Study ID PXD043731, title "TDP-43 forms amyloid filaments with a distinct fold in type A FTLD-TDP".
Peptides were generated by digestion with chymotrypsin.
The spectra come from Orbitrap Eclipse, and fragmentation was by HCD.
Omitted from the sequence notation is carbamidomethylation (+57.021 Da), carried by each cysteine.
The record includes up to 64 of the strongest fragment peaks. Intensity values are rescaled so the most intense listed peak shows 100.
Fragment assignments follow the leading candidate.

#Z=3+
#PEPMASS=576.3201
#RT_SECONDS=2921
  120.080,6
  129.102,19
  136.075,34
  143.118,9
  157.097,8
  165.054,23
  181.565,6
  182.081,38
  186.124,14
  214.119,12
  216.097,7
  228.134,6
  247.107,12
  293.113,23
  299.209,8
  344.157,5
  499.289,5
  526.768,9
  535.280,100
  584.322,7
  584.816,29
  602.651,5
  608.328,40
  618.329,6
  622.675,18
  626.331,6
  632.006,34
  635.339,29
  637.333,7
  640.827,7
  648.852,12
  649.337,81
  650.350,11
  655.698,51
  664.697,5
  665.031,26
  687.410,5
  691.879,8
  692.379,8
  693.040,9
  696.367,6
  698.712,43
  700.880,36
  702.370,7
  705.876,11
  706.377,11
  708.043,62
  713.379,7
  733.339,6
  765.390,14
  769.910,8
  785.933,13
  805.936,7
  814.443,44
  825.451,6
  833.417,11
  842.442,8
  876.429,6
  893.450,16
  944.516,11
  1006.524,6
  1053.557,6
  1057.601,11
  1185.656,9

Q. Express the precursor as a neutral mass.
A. (m/z − 1.00728) × 3 = 1725.938 Da.

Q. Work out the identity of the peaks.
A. 687.410 y6+, 944.516 y8+, 1057.601 y9+, 1185.656 y10+, 700.880 y12++, 785.933 y14++, 814.443 y15++, 157.097 b2+, 214.119 b3+, 584.322 y10-H2O++, 584.816 y10-NH3++, 648.852 y11-NH3++, 691.879 y12-H2O++, 805.936 y15-NH3++, 129.102 a2+, 186.124 a3+, 228.134 int. GGI, 344.157 int. SQQ, 692.379 y12-H2O++ iso1

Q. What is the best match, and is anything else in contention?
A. VGGISQQLQERKAEAL
Estimated confidence: 0.99

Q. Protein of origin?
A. Tripartite motif-containing protein 3 (TRIM3, O75382), residues 183 to 198.

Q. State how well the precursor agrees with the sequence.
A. The calculated value is m/z 576.3197, and the resulting error is +0.7 ppm.

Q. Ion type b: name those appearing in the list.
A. b2 and b3.

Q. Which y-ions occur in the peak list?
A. y6, y8, y9, y10, y12, y14 and y15.